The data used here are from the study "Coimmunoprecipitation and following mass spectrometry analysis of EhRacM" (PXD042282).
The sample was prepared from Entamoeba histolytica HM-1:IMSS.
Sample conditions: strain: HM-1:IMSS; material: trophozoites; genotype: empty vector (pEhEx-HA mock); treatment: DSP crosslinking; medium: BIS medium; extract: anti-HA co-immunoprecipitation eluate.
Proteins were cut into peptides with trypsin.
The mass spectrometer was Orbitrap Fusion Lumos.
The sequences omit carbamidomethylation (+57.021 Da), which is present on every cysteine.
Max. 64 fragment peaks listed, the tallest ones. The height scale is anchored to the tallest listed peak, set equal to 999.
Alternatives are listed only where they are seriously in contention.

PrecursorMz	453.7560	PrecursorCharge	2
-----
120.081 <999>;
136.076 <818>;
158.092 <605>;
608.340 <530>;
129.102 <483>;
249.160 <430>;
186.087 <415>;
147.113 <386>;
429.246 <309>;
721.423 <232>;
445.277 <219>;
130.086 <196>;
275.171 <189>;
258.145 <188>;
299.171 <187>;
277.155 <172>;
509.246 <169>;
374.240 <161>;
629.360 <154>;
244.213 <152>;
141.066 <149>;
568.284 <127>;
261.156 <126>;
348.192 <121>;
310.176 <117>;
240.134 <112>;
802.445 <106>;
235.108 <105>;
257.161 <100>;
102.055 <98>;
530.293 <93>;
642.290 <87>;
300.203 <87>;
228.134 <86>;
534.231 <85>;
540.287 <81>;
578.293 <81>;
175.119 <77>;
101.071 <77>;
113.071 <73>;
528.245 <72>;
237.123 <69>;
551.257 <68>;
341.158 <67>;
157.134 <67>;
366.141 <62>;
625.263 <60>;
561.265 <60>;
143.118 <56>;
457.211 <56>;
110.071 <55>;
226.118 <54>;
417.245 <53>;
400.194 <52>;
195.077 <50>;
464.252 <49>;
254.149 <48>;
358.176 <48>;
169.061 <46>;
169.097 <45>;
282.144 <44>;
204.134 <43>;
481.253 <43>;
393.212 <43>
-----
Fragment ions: 147.11 (y1); 275.17 (y2); 374.24 (y3); 445.28 (y4); 608.34 (y5); 721.42 (y6); 186.09 (b2); 299.17 (b3); 129.10 (y1-18); 130.09 (y1-17); 257.16 (y2-18); 258.15 (y2-17); 169.06 (b2-17); 282.14 (b3-17); 158.09 (a2); 228.13 (VQ internal); 235.11 (YA internal); 249.16 (IY-28 internal); 277.16 (IY internal); 348.19 (AIY internal); 101.07 (immonium Q); 136.08 (immonium Y)
Top hit: NAIYAVQK
Est. probability: 99%
Mods: none
Molecular formula: C41H67N11O12
Calculated mass: 905.4971 Da
Backbone bonds with an ion: 6 of 7
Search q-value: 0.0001
Protein: V-type proton ATPase subunit H (EHI_068750, C4LU65)
Location: 425-432
Species: Entamoeba histolytica
Measured neutral mass: 905.497 Da
Probably mixed in: NERPAFNAM(ox)YK/3 at m/z 452.88, with 310.18 (y2); 400.19 (b3); 457.21 (y3); 528.25 (y4); 568.28 (b5); 642.29 (y5)